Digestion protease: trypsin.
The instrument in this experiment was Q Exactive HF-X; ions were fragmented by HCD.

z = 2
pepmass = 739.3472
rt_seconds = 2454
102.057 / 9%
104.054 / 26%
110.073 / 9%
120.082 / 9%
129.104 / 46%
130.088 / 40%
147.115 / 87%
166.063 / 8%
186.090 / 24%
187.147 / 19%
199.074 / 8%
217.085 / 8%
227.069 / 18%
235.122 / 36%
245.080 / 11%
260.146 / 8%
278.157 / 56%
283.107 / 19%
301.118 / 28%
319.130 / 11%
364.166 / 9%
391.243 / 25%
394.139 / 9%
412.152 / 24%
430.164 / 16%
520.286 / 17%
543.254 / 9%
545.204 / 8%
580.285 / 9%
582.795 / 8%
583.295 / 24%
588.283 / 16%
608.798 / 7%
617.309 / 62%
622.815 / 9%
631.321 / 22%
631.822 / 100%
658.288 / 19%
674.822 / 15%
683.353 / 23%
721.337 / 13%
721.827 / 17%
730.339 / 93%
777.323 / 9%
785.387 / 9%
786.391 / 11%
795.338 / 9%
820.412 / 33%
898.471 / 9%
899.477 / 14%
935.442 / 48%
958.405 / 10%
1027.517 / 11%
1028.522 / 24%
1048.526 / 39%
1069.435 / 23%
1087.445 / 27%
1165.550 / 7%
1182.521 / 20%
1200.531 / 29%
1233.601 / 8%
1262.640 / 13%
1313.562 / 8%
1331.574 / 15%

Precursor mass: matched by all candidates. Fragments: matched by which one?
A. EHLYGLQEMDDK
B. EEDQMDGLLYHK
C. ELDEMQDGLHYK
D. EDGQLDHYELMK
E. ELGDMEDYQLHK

Which one? D, EDGQLDHYELMK.

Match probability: 99%
Fragment matches: 102.057 (a1) | 104.054 (immonium M) | 110.073 (immonium H) | 129.104 (y1-H2O) | 130.088 (y1-NH3) | 147.115 (y1) | 186.090 (internal-GQ) | 217.085 (a2) | 227.069 (b2-H2O) | 245.080 (b2) | 260.146 (y2-H2O) | 278.157 (y2) | 301.118 (internal-DGQ) | 391.243 (y3) | 412.152 (b4-H2O) | 430.164 (b4) | 520.286 (y4) | 545.204 (internal-DHYE) | 580.285 (y9-NH3++) | 608.798 (y10-NH3++) | 617.309 (y10++) | 674.822 (y11++) | 683.353 (y5) | 730.339 (precursor-H2O++) | 777.323 (b7-H2O) | 795.338 (b7) | 820.412 (y6) | 935.442 (y7) | 958.405 (b8) | 1048.526 (y8) | 1069.435 (b9-H2O) | 1087.445 (b9) | 1182.521 (b10-H2O) | 1200.531 (b10) | 1233.601 (y10) | 1313.562 (b11-H2O) | 1331.574 (b11)